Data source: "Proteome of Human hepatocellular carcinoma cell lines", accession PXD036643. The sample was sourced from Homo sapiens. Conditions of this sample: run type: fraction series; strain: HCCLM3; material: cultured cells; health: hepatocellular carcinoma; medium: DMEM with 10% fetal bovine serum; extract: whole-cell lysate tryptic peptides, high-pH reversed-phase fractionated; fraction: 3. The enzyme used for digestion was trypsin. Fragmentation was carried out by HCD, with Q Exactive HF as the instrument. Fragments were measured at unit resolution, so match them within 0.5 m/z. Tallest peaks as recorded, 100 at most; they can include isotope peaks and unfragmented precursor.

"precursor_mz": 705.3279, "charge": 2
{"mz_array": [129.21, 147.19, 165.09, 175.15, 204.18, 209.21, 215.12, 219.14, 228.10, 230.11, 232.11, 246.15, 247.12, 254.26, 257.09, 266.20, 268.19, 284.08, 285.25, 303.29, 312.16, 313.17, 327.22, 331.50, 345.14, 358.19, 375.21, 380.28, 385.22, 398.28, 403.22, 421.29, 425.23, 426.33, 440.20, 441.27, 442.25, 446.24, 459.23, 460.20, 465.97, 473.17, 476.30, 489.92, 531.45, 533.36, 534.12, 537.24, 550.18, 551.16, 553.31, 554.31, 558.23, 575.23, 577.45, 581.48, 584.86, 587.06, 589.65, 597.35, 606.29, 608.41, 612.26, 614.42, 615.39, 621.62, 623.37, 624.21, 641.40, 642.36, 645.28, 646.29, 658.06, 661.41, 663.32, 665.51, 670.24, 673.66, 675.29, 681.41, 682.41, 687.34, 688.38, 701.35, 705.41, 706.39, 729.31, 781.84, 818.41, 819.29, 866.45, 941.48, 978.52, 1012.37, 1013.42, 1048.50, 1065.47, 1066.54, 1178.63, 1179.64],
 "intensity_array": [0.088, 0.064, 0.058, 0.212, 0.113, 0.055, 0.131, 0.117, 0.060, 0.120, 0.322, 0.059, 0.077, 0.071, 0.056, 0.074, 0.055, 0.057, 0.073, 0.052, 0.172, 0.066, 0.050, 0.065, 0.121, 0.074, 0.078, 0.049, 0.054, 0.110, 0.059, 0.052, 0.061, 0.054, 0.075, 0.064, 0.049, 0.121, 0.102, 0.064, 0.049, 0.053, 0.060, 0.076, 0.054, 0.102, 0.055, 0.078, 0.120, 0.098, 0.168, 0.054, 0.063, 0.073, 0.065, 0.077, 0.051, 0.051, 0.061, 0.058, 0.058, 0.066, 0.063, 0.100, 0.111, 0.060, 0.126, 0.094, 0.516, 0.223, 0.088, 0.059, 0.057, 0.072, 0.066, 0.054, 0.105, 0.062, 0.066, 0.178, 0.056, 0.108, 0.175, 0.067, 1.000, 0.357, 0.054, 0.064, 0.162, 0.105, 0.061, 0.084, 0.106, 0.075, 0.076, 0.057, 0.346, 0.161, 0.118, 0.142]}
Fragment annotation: 175.15 y1, 232.11 b2, 312.16 y2, 327.22 b3-H2O, 345.14 b3, 425.23 y3, 489.92 y7 2+, 533.36 y8 2+, 553.31 y4, 554.31 y4 M+1, 681.41 y5, 682.41 y5 M+1, 729.31 b6, 818.41 y6, 819.29 y6 M+1, 978.52 y7, 1048.50 y8-NH3, 1065.47 y8, 1066.54 y8 M+1, 1178.63 y9
Assignment: AC(cam)LSC(cam)HQQIHR
Reliability: firm, 99%
Modified residues: carbamidomethylation on C2 and carbamidomethylation on C5; Chemical formula: C56H92N22O17S2; Monoisotopic mass: 1408.6452 Da; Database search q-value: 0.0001; Taxon: Homo sapiens